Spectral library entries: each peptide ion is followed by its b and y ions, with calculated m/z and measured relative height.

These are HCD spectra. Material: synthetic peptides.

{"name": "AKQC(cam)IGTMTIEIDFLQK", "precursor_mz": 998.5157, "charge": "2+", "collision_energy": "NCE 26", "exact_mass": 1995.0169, "mass": [147.113, 200.139, 275.171, 328.198, 388.255, 488.229, 535.324, 601.313, 650.351, 658.334, 731.357, 759.382, 763.435, 804.892, 890.422, 892.477, 898.950, 925.463, 962.997, 991.470, 1005.562, 1104.554, 1106.609, 1233.597, 1237.650, 1338.697, 1346.681, 1395.719, 1461.708, 1508.803, 1608.776, 1668.833, 1721.860], "int": [44, 196, 287, 249, 171, 157, 524, 522, 253, 148, 62, 172, 242, 123, 481, 410, 343, 49, 171, 160, 198, 238, 503, 189, 248, 206, 149, 999, 214, 236, 45, 203, 42], "ann": ["y1", "b2", "y2", "b3", "y3", "b4", "y4", "b5", "y5", "b6", "b13++", "b7", "y6", "b14++", "b8", "y7", "y15++", "b16++", "y16++", "b9", "y8", "b10", "y9", "b11", "y10", "y11", "b12", "y12", "b13", "y13", "b14", "y14", "b15"]}

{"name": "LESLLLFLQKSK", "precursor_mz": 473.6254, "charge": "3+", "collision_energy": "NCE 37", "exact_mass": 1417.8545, "mass": [147.113, 234.145, 243.134, 330.166, 362.240, 432.271, 490.298, 556.334, 603.382, 750.451, 863.535, 976.619], "int": [220, 291, 506, 457, 522, 129, 398, 131, 607, 999, 815, 294], "ann": ["y1", "y2", "b2", "b3", "y3", "y7++", "y4", "b5", "y5", "y6", "y7", "y8"]}

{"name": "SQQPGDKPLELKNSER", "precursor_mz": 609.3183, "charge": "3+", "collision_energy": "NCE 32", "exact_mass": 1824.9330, "mass": [175.119, 216.098, 304.162, 317.169, 344.156, 373.711, 391.194, 438.233, 494.775, 505.237, 540.770, 543.301, 607.349, 613.258, 633.331, 664.862, 693.373, 718.381, 741.899, 746.416, 805.928, 875.458, 951.489, 988.542, 1080.532, 1085.595, 1193.616, 1213.690, 1328.717, 1385.738], "int": [38, 358, 5, 19, 99, 44, 20, 4, 4, 99, 2, 58, 149, 1, 65, 19, 76, 2, 999, 59, 24, 39, 1, 18, 5, 219, 2, 9, 2, 6], "ann": ["y1", "b2", "y2", "y5++", "b3", "y6++", "y3", "y7++", "y8++", "y4", "b10++", "y9++", "y10++", "b6", "y5", "y11++", "y12++", "b13++", "y13++", "y6", "y14++", "y7", "b9", "y8", "b10", "y9", "b11", "y10", "y11", "y12"]}

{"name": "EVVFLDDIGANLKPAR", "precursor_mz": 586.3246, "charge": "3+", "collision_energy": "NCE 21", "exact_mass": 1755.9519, "mass": [229.118, 328.187, 413.748, 470.290, 527.804, 585.317, 641.859, 715.394, 764.928], "int": [255, 106, 51, 59, 126, 685, 863, 999, 757], "ann": ["b2", "b3", "y8++", "y9++", "y10++", "y11++", "y12++", "y13++", "y14++"]}

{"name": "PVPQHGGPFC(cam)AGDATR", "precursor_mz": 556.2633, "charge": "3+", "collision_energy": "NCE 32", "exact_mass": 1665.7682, "mass": [175.119, 197.128, 337.174, 347.204, 375.664, 462.231, 497.724, 519.252, 590.289, 623.275, 687.304, 735.831, 750.320, 785.365, 897.388, 994.441, 1051.463, 1108.484, 1245.543], "int": [118, 364, 30, 202, 33, 32, 46, 249, 304, 683, 65, 999, 214, 88, 56, 103, 132, 229, 88], "ann": ["y1", "b2", "b7++", "y3", "y7++", "y4", "y9++", "y5", "y6", "y12++", "y13++", "y14++", "y7", "y15++", "y8", "y9", "y10", "y11", "y12"]}

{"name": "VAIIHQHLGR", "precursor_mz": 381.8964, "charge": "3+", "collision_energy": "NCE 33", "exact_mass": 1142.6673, "mass": [171.113, 173.116, 175.119, 232.140, 241.645, 284.197, 305.675, 345.224, 374.204, 430.746, 482.283, 487.288, 522.807, 610.342, 747.401, 860.485, 973.569], "int": [181, 1, 112, 153, 17, 16, 21, 181, 999, 260, 532, 77, 133, 600, 428, 117, 3], "ann": ["b2", "y3++", "y1", "y2", "y4++", "b3", "y5++", "y3", "y6++", "y7++", "y4", "y8++", "y9++", "y5", "y6", "y7", "y8"]}